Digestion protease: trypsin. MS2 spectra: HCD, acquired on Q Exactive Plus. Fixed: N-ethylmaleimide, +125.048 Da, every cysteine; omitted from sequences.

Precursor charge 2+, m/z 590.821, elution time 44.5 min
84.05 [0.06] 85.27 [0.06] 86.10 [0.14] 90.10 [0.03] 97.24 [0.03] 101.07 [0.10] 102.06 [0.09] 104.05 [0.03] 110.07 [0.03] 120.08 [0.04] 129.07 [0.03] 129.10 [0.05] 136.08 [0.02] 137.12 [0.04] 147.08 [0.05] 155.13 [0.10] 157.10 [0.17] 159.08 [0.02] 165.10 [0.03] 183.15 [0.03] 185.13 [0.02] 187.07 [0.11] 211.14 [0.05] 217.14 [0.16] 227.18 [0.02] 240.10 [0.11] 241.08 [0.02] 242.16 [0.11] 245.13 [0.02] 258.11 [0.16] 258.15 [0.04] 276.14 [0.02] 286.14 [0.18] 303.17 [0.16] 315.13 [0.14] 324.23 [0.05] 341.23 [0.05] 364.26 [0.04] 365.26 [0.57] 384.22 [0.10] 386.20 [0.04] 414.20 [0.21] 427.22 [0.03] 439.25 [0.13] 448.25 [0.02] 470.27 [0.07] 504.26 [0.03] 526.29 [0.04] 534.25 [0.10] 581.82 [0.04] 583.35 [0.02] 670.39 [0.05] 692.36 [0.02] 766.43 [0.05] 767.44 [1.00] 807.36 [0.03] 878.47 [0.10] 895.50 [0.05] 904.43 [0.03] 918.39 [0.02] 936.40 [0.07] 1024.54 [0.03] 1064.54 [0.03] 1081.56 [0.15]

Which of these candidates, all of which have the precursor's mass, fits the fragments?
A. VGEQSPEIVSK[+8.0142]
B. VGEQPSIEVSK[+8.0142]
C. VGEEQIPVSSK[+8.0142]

It's B: VGEQPSIEVSK[+8.0142].

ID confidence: 0.99
Matched peaks:
84.05  imm. E-18
86.10  imm. L/I
101.07  imm. Q
102.06  imm. E
129.10  a2
137.12  y1-18
155.13  y1
157.10  b2
159.08  GE-28 internal
187.07  GE internal
240.10  EQ-18 internal
242.16  y2
258.11  EQ internal
258.15  a3
286.14  b3
315.13  GEQ internal
341.23  y3
384.22  y7^2
386.20  a4
414.20  b4
427.22  PSIE internal
439.25  y8-18^2
448.25  y8^2
470.27  y4
504.26  y9-17^2
526.29  PSIEV internal
581.82  parent-18^2
583.35  y5
670.39  y6
767.44  y7
878.47  y8-17
895.50  y8
1024.54  y9
1064.54  y10-17
1081.56  y10